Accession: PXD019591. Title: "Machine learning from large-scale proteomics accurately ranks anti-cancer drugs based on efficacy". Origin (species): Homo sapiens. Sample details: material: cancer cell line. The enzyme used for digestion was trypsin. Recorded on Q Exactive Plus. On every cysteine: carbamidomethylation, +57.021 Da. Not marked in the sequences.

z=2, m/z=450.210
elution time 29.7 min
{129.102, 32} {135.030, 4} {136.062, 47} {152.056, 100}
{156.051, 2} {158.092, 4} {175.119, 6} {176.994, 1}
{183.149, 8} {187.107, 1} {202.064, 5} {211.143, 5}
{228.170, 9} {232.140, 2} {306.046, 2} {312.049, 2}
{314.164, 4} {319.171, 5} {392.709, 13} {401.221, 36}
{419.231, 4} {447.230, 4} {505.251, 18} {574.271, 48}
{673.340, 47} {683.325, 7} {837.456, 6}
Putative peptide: KVS(+79.97)WSGR (prob. 99%)
Chemical formula: C36H59N12O13P; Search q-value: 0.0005; From protein: H(+)/Cl(-) exchange transporter 7 (CLCN7, P51798); Protein's organism: Homo sapiens; Measured neutral mass: 898.405 Da; Order taken from the database: K1-V2
Matched peaks: 158.092: y1-NH3, 175.119: y1, 211.143: b2-NH3, 228.170: b2, 232.140: y2, 314.164: b6-H3PO4²⁺, 319.171: y3, 401.221: prec-H3PO4²⁺, 505.251: y4, 574.271: y5-H3PO4, 673.340: y6-H3PO4